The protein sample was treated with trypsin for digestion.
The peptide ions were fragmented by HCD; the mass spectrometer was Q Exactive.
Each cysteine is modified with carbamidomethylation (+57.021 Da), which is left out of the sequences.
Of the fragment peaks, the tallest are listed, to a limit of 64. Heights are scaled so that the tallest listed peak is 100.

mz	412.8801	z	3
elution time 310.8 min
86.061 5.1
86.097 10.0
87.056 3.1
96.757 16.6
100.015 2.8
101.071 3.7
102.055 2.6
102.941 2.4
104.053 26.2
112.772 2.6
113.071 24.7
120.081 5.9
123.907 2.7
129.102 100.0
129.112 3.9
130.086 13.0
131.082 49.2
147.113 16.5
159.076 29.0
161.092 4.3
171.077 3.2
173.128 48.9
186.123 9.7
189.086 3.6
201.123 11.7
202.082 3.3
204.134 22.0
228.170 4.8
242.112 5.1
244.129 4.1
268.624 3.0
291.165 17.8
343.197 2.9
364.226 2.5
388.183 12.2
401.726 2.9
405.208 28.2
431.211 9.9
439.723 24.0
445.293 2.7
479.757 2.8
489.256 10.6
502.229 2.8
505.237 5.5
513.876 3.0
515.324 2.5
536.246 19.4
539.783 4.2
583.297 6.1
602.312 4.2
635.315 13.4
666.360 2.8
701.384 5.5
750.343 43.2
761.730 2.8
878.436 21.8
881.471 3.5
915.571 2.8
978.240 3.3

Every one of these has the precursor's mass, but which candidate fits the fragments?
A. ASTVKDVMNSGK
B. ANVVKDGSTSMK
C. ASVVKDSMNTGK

Answer: A
Looking at matched b and y ions, we get 16 for A, 2 for B and 5 for C.

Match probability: 0.99
Fragment annotation: [(87.056, "immonium N"), (104.053, "immonium M"), (129.102, "y1-H2O"), (130.086, "y1-NH3"), (131.082, "a2"), (147.113, "y1"), (159.076, "b2"), (161.092, "int(ST-CO)"), (171.077, "int(ST-H2O)"), (173.128, "int(TV-CO)"), (186.123, "y2-H2O"), (189.086, "int(ST)"), (201.123, "int(TV)"), (202.082, "int(NS)"), (204.134, "y2"), (228.170, "int(VK)"), (242.112, "b3-H2O"), (244.129, "int(KD)"), (268.624, "y5^2+"), (291.165, "y3"), (343.197, "int(VKD)"), (388.183, "y4-NH3"), (405.208, "y4"), (431.211, "y8-NH3^2+"), (439.723, "y8^2+"), (489.256, "y9^2+"), (536.246, "y5"), (539.783, "y10^2+"), (583.297, "y11^2+"), (602.312, "b6"), (635.315, "y6"), (701.384, "b7"), (750.343, "y7"), (878.436, "y8")]